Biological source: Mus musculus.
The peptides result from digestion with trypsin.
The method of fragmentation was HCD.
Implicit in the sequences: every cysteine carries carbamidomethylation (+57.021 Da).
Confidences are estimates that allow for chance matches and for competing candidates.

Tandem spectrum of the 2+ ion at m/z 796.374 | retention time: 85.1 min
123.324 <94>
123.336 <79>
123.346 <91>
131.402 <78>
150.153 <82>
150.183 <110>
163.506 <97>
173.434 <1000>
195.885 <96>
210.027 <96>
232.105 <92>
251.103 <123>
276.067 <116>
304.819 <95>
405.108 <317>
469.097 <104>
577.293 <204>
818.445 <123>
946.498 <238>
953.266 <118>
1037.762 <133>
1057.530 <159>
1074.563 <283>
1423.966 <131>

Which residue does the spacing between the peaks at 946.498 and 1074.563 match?
With a residue mass of 128.059, glutamine (Q) matches the gap of 128.065.

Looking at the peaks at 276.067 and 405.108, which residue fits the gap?
gap=129.041; residue=glutamate (E); residue mass=129.043

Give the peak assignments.
577.293 [y5]; 818.445 [y7]; 946.498 [y8]; 1074.563 [y9]; 276.067 [b2]; 405.108 [b3]; 1057.530 [y9-NH3]

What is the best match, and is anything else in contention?
CDELQQQLSSVER
Estimated probability: 0.99